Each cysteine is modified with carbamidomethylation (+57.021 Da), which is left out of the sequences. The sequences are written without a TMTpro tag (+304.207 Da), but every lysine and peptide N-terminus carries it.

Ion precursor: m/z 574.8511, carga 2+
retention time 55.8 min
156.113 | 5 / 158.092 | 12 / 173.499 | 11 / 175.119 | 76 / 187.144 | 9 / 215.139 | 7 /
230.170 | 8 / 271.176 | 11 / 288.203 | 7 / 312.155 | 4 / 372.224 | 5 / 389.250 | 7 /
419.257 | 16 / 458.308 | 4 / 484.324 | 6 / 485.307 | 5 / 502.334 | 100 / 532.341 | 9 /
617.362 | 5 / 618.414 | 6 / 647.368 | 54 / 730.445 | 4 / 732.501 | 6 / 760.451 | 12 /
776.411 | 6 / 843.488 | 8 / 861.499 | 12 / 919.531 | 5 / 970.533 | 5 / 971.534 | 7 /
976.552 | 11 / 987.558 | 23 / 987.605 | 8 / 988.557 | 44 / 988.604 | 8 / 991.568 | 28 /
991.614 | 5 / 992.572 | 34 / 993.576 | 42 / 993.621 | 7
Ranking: {"NIDLTLR": "99%"}
Elemental formula: C44[13C]7H90N12[15N]2O15 | Error: -0.8 ppm | Intensity explained: 57% | Backbone bonds with an ion: 6 of 6 | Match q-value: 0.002 | Measured neutral mass: 1147.688 Da | Order taken from the database: none
Labelled peaks: {"y(1)-NH3": 158.092, "y(1)": 175.119, "internal LT-CO": 187.144, "internal LT": 215.139, "y(2)-NH3": 271.176, "y(2)": 288.203, "y(3)-NH3": 372.224, "y(3)": 389.250, "b(1)": 419.257, "y(4)-H2O": 484.324, "y(4)-NH3": 485.307, "y(4)": 502.334, "b(2)": 532.341, "y(5)": 617.362, "b(3)": 647.368, "y(6)": 730.445, "b(4)": 760.451, "b(5)-H2O": 843.488, "b(5)": 861.499}

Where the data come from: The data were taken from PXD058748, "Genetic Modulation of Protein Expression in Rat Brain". This one is from Rattus norvegicus. Conditions of this sample: material: whole brain. Peptides were produced with trypsin as the protease. Fragmentation was carried out by HCD, with Orbitrap Fusion as the instrument.